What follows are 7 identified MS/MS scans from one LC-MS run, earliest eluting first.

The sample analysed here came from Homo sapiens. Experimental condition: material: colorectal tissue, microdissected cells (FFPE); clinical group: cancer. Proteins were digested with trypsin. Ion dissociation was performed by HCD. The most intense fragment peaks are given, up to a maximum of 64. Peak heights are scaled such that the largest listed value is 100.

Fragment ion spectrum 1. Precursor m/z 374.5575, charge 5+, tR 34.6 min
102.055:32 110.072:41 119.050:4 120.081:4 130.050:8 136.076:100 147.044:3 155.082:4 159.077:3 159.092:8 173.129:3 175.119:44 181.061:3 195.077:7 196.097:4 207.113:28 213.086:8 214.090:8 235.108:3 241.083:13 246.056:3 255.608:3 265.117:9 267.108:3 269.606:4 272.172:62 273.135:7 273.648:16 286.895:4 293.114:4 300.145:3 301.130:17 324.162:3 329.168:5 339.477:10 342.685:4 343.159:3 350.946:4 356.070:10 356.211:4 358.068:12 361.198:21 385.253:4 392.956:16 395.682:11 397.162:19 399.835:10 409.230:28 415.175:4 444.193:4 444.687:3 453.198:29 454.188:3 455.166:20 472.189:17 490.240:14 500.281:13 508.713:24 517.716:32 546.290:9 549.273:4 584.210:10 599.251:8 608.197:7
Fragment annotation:
mz,ion
175.119,y1 +R
272.172,y2 +P
409.230,y3 +H
546.290,y4 +H
273.648,y4++
395.682,y6++ +DE
453.198,y7++ +D
517.716,y8++ +E
599.251,y9++ +Y
399.835,y9+++
301.130,b2 +HY
415.175,b3 +N
472.189,b4 +G
329.168,y5-H2O++
444.193,y7-H2O++
444.687,y7-NH3++
508.713,y8-H2O++
397.162,b3-H2O
454.188,b4-H2O
455.166,b4-NH3
584.210,b5-NH3
273.135,a2
207.113,AY-CO internal
235.108,AY internal
265.117,YE-CO internal
267.108,EH internal
293.114,YE internal
102.055,immonium E
110.072,immonium H
136.076,immonium Y
Suggested sequence: HYNGEAYEDDEHHPR
Confidence: near certain
Monoisotopic mass: 1867.7510 Da
Bonds covered: 11 of 14

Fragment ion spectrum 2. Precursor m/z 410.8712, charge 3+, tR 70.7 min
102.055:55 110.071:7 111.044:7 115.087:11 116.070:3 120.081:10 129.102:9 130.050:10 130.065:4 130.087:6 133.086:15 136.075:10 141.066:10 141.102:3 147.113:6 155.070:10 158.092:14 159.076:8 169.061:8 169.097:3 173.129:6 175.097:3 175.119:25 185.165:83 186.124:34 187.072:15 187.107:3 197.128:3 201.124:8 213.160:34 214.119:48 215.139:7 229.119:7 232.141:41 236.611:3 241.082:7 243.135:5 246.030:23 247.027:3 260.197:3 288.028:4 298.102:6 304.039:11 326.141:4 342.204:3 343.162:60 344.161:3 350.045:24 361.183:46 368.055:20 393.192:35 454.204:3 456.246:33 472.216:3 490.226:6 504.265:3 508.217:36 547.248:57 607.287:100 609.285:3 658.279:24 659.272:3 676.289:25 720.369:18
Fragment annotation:
mz,ion
175.119,y1 +R
232.141,y2 +G
361.183,y3 +E
490.226,y4 +E
547.248,y5 +G
676.289,y6 +E
214.119,b2 +NV
343.162,b3 +E
456.246,b4 +L
158.092,y1-NH3
344.161,y3-NH3
472.216,y4-H2O
236.611,y4-H2O++
658.279,y6-H2O
186.124,a2
342.204,VEL internal
102.055,immonium E
Suggested sequence: NVELVEGEEGR
Confidence: near certain
Monoisotopic mass: 1229.5888 Da
Bonds covered: 9 of 10

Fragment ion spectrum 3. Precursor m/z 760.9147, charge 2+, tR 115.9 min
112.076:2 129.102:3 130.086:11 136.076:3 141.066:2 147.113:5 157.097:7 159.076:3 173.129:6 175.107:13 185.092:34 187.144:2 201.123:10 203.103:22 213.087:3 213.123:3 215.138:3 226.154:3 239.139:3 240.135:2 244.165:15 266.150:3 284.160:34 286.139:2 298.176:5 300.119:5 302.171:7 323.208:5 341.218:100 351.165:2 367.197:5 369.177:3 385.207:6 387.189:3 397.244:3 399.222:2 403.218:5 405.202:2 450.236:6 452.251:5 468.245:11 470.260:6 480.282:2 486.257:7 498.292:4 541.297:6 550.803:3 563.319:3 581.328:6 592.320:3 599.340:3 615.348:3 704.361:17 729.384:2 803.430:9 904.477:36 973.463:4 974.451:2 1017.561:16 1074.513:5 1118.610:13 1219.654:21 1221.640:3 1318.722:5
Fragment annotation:
mz,ion
147.113,y1 +K
244.165,y2 +P
341.218,y3 +P
470.260,y4 +E
541.297,y5 +A
704.361,y6 +Y
803.430,y7 +V
904.477,y8 +T
1017.561,y9 +I
1118.610,y10 +T
1219.654,y11 +T
1318.722,y12 +V
203.103,b2 +TT
302.171,b3 +V
403.218,b4 +T
129.102,y1-H2O
130.086,y1-NH3
226.154,y2-H2O
323.208,y3-H2O
452.251,y4-H2O
550.803,y10-H2O++
185.092,b2-H2O
284.160,b3-H2O
385.207,b4-H2O
486.257,b5-H2O
599.340,b6-H2O
175.107,a2
173.129,TV-CO internal
187.144,TI-CO internal
201.123,TV internal
215.138,TI internal
136.076,immonium Y
Suggested sequence: TTVTTITVYAEPPK
Confidence: near certain
Monoisotopic mass: 1519.8134 Da
Bonds covered: 12 of 13

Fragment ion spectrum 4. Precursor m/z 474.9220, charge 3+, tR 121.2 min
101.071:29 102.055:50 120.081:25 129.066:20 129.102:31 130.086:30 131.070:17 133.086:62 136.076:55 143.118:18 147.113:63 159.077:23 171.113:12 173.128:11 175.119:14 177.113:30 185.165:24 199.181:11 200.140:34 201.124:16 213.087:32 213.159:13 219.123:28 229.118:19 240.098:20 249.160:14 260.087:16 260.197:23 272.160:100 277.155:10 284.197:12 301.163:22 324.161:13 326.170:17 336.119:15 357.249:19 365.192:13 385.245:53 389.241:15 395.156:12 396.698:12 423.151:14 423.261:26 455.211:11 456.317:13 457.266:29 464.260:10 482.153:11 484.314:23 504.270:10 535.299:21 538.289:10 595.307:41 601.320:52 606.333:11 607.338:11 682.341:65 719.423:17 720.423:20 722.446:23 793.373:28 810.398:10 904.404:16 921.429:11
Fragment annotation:
mz,ion
147.113,y1 +K
260.197,y2 +I
423.261,y3 +Y
538.289,y4 +D
595.307,y5 +G
682.341,y6 +S
810.398,y7 +Q
159.077,b2 +TG
272.160,b3 +L
385.245,b4 +L
484.314,b5 +V
129.102,y1-H2O
130.086,y1-NH3
793.373,y7-NH3
396.698,y7-H2O++
921.429,y8-H2O
357.249,a4
456.317,a5
260.087,SGD internal
284.197,GLL internal
336.119,GDY internal
423.151,SGDY internal
101.071,immonium Q
102.055,immonium E
136.076,immonium Y
Suggested sequence: TGLLVEQSGDYIK
Confidence: near certain
Monoisotopic mass: 1421.7402 Da
Bonds covered: 11 of 12

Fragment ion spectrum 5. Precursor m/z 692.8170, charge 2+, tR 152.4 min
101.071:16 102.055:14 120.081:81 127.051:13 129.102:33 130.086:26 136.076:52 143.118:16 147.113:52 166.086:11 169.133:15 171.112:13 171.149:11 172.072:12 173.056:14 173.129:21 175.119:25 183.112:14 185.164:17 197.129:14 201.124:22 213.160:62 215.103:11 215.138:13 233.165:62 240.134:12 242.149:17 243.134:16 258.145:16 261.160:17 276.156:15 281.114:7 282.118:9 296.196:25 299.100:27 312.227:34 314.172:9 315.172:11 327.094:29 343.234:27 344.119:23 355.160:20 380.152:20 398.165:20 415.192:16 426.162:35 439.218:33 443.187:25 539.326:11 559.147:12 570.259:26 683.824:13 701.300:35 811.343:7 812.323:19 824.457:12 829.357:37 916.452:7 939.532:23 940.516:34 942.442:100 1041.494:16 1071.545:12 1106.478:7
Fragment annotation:
mz,ion
147.113,y1 +K
276.156,y2 +E
439.218,y3 +Y
570.259,y4 +M
701.300,y5 +M
829.357,y6 +Q
942.442,y7 +L
173.056,b2 +N(deam)G
344.119,b4 +GN
443.187,b5 +V
129.102,y1-H2O
130.086,y1-NH3
258.145,y2-H2O
811.343,y6-H2O
327.094,b4-NH3
426.162,b5-NH3
415.192,a5
101.071,immonium Q
102.055,immonium E
136.076,immonium Y
Suggested sequence: N(deam)GGNVLQMMYEK
Confidence: very likely
Close rivals: NGGN(deam)VLQMMYEK, long shot
Positional isomers that this scan does not fully resolve.
Monoisotopic mass: 1383.6163 Da
Bonds covered: 9 of 11

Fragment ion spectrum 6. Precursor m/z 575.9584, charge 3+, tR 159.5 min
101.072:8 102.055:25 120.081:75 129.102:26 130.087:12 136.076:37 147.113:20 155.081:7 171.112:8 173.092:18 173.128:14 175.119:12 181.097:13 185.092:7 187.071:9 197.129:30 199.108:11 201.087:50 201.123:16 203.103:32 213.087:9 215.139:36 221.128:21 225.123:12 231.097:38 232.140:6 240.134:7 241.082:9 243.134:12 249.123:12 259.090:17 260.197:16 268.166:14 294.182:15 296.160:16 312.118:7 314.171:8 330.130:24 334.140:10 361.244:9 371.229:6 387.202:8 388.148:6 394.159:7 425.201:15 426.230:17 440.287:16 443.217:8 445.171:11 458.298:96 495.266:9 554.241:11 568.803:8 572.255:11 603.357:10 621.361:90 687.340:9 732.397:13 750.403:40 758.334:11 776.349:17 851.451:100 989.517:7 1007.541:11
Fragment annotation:
mz,ion
147.113,y1 +K
260.197,y2 +L
361.244,y3 +T
458.298,y4 +P
621.361,y5 +Y
750.403,y6 +E
851.451,y7 +T
426.230,y7++
1007.541,y9 +GV
243.134,b2 +EL
314.171,b3 +A
443.217,b4 +E
572.255,b5 +E
776.349,b7 +FG
129.102,y1-H2O
130.087,y1-NH3
440.287,y4-H2O
732.397,y6-H2O
495.266,y9-H2O++
568.803,y10-H2O++
225.123,b2-H2O
296.160,b3-H2O
425.201,b4-H2O
554.241,b5-H2O
758.334,b7-H2O
102.055,a1
215.139,a2
171.112,PT-CO internal
173.092,AE-CO internal
173.128,VT-CO internal
181.097,PT-H2O internal
199.108,PT internal
201.087,AE internal
201.123,VT internal
203.103,TE-CO internal
213.087,TE-H2O internal
231.097,TE internal
241.082,EE-H2O internal
259.090,EE internal
312.118,AEE-H2O internal
330.130,AEE internal
334.140,EFG internal
394.159,TEY internal
120.081,immonium F
136.076,immonium Y
Suggested sequence: ELAEEFGVTEYPTLK
Confidence: near certain
Monoisotopic mass: 1724.8509 Da
Bonds covered: 13 of 14

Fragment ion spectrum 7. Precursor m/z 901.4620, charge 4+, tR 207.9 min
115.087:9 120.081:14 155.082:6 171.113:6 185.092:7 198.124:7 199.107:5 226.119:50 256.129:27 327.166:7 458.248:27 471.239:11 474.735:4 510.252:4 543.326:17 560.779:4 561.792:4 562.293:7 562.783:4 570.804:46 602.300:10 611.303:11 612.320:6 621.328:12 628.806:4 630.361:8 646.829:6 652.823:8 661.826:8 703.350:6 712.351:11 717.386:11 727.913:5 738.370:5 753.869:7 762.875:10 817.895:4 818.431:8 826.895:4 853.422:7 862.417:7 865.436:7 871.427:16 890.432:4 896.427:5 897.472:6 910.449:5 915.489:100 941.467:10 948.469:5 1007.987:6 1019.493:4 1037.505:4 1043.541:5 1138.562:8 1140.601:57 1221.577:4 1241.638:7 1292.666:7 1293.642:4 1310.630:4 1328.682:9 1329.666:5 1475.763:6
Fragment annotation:
mz,ion
543.326,y5
630.361,y6 +S
717.386,y7 +S
818.431,y8 +T
915.489,y9 +P
458.248,y9++
1043.541,y10 +Q
1140.601,y11 +P
570.804,y11++
1241.638,y12 +T
621.328,y12++
1328.682,y13 +S
1475.763,y14 +F
738.370,y14++
896.427,b9
1138.562,b11 +LE
1310.630,b13 +TA
897.472,y9-H2O
561.792,y11-H2O++
562.293,y11-NH3++
612.320,y12-H2O++
155.082,b2-H2O
256.129,b3-H2O
1221.577,b12-H2O
171.113,GL internal
185.092,SP internal
198.124,PQ-CO internal
199.107,TP internal
226.119,PQ internal
327.166,TPQ internal
120.081,immonium F
Suggested sequence: ATTPPPTTELETATTTTTQALFSTPQPTSSPGLTR
Confidence: very likely
Monoisotopic mass: 3601.7999 Da
Bonds covered: 13 of 34